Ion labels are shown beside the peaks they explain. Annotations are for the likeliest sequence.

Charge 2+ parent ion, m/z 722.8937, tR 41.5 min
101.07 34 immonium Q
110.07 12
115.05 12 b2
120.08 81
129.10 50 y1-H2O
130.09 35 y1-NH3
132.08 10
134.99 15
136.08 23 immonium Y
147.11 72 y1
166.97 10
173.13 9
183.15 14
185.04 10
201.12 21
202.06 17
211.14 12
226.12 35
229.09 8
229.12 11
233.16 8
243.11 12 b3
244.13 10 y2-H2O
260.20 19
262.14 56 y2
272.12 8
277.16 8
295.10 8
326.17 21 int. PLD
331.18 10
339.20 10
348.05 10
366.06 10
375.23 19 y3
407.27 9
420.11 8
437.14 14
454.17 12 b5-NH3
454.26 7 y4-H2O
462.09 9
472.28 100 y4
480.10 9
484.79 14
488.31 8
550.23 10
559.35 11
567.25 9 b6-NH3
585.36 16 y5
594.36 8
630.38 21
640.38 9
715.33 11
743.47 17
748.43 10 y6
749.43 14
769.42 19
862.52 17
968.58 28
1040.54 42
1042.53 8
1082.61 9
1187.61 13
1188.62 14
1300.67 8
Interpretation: GGQNNLLYLPLDK
Reliability: 0.99
Mods: none
Molecular formula: C65H105N17O20
Intensity explained: 42%
Bonds covered: 8 of 12

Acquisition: The protease here was trypsin. Recorded on Q Exactive.